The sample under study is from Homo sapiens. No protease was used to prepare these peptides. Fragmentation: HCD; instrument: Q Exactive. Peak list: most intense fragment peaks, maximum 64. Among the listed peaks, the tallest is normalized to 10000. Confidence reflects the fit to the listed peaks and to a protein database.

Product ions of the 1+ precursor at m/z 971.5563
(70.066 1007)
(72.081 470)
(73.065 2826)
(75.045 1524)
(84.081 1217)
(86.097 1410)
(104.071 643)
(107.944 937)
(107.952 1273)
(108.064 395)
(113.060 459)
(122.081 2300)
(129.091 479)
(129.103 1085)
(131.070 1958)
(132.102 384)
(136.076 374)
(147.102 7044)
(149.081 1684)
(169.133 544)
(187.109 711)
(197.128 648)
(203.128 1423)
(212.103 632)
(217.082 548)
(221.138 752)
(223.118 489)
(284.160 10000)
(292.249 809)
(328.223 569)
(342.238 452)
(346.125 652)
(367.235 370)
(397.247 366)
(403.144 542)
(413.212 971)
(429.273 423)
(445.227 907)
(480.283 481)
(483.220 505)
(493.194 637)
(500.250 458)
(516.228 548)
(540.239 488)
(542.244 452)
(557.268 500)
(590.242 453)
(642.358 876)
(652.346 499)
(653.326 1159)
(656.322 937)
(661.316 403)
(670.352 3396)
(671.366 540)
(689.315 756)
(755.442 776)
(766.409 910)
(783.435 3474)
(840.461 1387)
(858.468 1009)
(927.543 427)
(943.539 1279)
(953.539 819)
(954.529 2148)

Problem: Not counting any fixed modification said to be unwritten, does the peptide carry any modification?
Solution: No, there is none to report.

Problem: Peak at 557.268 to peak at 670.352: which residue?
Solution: Measured gap 113.084 versus residue mass 113.084: a match to leucine or isoleucine (L/I).

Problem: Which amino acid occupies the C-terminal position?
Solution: L/I, that is, leucine or isoleucine.

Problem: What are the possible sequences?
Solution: KENQGILGL - 98%

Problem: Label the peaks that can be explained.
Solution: 84.081 [Imm-K-NH3], 86.097 [Imm-L/I], 132.102 [y1+], 413.212 [internal-NQGI], 483.220 [b4-NH3+], 500.250 [b4+], 540.239 [b5-NH3+], 557.268 [b5+], 642.358 [a6+], 652.346 [b6-H2O+], 653.326 [b6-NH3+], 670.352 [b6+], 755.442 [a7+], 766.409 [b7-NH3+], 783.435 [b7+], 840.461 [b8+], 953.539 [precursor-H2O+], 954.529 [precursor-NH3+]